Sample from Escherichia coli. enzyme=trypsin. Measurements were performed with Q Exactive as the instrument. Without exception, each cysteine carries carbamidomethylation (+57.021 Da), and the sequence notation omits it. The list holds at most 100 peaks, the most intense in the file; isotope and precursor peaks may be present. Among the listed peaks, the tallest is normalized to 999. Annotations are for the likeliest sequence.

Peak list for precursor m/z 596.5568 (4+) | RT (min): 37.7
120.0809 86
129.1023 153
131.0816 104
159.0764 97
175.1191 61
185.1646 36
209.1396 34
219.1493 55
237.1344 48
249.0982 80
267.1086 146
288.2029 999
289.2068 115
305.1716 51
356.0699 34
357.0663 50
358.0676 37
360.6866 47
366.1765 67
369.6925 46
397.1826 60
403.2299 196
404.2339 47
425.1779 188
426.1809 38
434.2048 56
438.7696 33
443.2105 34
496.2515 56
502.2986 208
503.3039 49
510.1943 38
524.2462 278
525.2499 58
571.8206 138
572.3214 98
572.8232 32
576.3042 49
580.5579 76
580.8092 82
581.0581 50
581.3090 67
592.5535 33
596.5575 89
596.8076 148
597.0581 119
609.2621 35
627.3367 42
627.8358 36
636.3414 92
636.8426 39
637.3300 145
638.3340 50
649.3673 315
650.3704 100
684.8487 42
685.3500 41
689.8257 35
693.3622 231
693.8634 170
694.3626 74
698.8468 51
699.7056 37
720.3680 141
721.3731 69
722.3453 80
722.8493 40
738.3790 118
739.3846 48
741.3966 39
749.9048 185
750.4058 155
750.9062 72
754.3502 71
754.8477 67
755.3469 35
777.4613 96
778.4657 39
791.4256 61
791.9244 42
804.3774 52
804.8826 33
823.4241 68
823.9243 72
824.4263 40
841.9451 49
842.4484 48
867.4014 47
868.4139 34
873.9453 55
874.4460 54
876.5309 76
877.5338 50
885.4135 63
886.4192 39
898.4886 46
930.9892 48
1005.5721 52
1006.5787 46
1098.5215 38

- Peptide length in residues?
  It contains 20 residues.

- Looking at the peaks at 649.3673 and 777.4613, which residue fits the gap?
  The residue matching the gap of 128.0940 is lysine (K), residue mass 128.0950.

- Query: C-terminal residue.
  R = arginine.

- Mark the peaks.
  y1 +R (175.12) | y2 +L (288.20) | y3 +D (403.23) | y4 +V (502.30) | y5 +F (649.37) | y6 +K (777.46) | y7 +V (876.53) | y7++ (438.77) | y8 +E (1005.57) | y9++ +H (571.82) | y10++ +E (636.34) | y11++ +N (693.36) | y12++ +L (749.90) | y13++ +M[Oxidation] (823.42) | y14++ +T (873.95) | b2 +SA (159.08) | b4 +EH (425.18) | b5 +V (524.25) | b6 +L (637.33) | b7 +T (738.38) | b7++ (369.69) | b8 +M[Oxidation] (885.41) | b8++ (443.21) | b12++ (689.83) | b13++ +E (754.35) | y10-H2O++ (627.34) | y11-NH3++ (684.85) | y12-NH3++ (741.40) | y13-CH4SO++ (791.43) | y14-CH4SO++ (841.95) | b7-H2O (720.37) | b7-H2O++ (360.69) | b8-H2O (867.40) | b8-H2O++ (434.20) | a2 (131.08) | a4 (397.18) | a5 (496.25) | precursor-CH4SO++++ (580.56) | precursor++++ (596.56) | int HV-CO (209.14) | int HV (237.13) | int EH-H2O (249.10) | int EH (267.11) | int EHV (366.18) | int NEHE (510.19) | imm F (120.08) | y2 M+1 (289.21) | y3 M+1 (404.23) | b4 M+1 (426.18) | y4 M+1 (503.30) | b5 M+1 (525.25) | y9++ M+1 (572.32) | y9++ M+2 (572.82) | precursor-CH4SO++++ M+1 (580.81) | precursor-CH4SO++++ M+2 (581.06) | precursor-CH4SO++++ M+3 (581.31) | precursor++++ M+1 (596.81) | precursor++++ M+2 (597.06) | y10-H2O++ M+1 (627.84) | y10++ M+1 (636.84) | b6 M+1 (638.33) | y5 M+1 (650.37) | y11-NH3++ M+1 (685.35) | y11++ M+1 (693.86) | y11++ M+2 (694.36) | b7-H2O M+1 (721.37) | b7 M+1 (739.38) | y12++ M+1 (750.41) | y12++ M+2 (750.91) | b13++ M+1 (754.85) | b13++ M+2 (755.35) | y6 M+1 (778.47) | y13-CH4SO++ M+1 (791.92) | y13++ M+1 (823.92) | y13++ M+2 (824.43) | y14-CH4SO++ M+1 (842.45) | y14++ M+1 (874.45) | y7 M+1 (877.53) | b8 M+1 (886.42) | y8 M+1 (1006.58)

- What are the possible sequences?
  SAEHVLTM[Oxidation]LNEHEVKFVDLR (confidence 99%)

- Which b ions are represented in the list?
  b2, b4, b5, b6, b7, b8, b12 and b13.

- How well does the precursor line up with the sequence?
  That is an error of -0.9 ppm, since the calculated m/z is 596.5573.

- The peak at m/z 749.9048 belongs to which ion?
  Ion y12++ is the peak at m/z 749.9048: the last 12 residues (LNEHEVKFVDLR), charge 2+.